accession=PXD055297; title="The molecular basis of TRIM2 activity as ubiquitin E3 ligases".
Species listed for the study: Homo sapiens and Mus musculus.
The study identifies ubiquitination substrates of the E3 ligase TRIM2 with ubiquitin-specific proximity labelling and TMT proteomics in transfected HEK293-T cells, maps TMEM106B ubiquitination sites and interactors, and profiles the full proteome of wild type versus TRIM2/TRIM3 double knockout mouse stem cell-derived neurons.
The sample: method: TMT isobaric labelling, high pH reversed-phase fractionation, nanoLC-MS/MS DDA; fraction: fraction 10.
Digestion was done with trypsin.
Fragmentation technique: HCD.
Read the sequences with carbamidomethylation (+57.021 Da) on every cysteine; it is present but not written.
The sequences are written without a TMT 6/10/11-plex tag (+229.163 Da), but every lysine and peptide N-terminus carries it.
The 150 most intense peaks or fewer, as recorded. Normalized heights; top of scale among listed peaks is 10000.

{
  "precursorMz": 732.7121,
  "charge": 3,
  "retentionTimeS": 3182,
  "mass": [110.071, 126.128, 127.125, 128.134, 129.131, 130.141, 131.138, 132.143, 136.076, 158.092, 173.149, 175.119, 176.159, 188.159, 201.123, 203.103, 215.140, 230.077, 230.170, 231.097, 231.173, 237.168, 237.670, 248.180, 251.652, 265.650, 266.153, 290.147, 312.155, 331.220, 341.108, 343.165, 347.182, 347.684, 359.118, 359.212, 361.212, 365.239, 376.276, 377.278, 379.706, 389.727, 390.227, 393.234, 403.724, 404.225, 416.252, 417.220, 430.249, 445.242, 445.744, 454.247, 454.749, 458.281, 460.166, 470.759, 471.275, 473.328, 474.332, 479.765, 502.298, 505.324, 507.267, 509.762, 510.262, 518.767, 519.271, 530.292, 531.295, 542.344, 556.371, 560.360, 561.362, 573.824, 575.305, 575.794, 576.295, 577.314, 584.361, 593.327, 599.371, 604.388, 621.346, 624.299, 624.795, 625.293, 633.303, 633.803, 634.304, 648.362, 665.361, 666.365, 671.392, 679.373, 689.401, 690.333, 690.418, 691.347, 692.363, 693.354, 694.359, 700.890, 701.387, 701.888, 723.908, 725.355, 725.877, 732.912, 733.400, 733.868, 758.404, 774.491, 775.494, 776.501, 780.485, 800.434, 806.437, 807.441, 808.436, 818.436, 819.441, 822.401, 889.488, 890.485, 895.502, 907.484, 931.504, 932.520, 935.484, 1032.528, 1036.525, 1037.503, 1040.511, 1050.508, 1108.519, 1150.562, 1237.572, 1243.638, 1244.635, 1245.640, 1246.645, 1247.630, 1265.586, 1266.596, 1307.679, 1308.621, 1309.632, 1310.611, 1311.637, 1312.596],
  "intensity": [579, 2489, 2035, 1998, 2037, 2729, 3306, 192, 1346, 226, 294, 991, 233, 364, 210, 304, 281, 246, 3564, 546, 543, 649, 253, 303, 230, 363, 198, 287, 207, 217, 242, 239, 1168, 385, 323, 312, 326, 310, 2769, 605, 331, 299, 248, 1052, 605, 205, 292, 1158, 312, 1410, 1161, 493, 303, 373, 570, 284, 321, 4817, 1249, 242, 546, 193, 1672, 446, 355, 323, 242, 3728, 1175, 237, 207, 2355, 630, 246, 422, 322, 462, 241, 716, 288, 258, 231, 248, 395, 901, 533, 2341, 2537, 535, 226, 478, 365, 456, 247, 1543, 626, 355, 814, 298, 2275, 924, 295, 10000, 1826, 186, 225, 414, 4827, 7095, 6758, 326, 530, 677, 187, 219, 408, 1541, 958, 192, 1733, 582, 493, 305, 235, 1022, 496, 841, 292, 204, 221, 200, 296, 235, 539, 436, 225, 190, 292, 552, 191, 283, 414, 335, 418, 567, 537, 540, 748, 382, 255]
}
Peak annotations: 110.071 imm(H), 126.128 tag reporter, 127.125 tag reporter, 128.134 tag reporter, 129.131 tag reporter, 130.141 tag reporter, 131.138 tag reporter, 132.143 tag reporter M+1, 136.076 imm(Y), 203.103 internal TE-CO, 215.140 internal LT, 230.077 internal ND, 230.170 intact tag, 231.097 internal TE, 231.173 intact tag M+1, 237.168 y2(2+), 237.670 y2(2+) M+1, 265.650 b2(2+), 266.153 b2(2+) M+1, 341.108 internal END-H2O, 347.182 b3(2+), 347.684 b3(2+) M+1, 359.118 internal END, 365.239 a1, 376.276 y1, 377.278 y1 M+1, 393.234 b1, 403.724 b4(2+), 404.225 b4(2+) M+1, 445.242 b5-H2O(2+), 445.744 b5-H2O(2+) M+1, 454.247 b5(2+), 454.749 b5(2+) M+1, 460.166 internal TEND, 473.328 y2, 474.332 y2 M+1, 502.298 a2, 509.762 b6-H2O(2+), 510.262 b6-H2O(2+) M+1, 518.767 b6(2+), 519.271 b6(2+) M+1, 530.292 b2, 531.295 b2 M+1, 542.344 y3-H2O, 560.360 y3, 561.362 y3 M+1, 575.794 b7(2+), 624.299 b8-H2O(2+), 624.795 b8-NH3(2+), 625.293 b8-NH3(2+) M+1, 633.303 b8(2+), 633.803 b8(2+) M+1, 634.304 b8(2+) M+2, 665.361 a3, 666.365 a3 M+1, 671.392 y4-H2O, 689.401 y4, 693.354 b3, 694.359 b3 M+1, 800.434 y5-H2O, 806.437 b4, 807.441 b4 M+1, 818.436 y5, 819.441 y5 M+1, 907.484 b5, 1036.525 b6, 1150.562 b7, 1265.586 b8, 1266.596 b8 M+1
Peptide call: YHYLTENDLEESPK (99%)
Theoretical neutral mass: 2195.1152 Da | Intensity explained: 55% | Bonds covered: 13 of 13 | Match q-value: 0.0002 | Neutral mass: 2195.114 Da | Order not shown by the fragments: none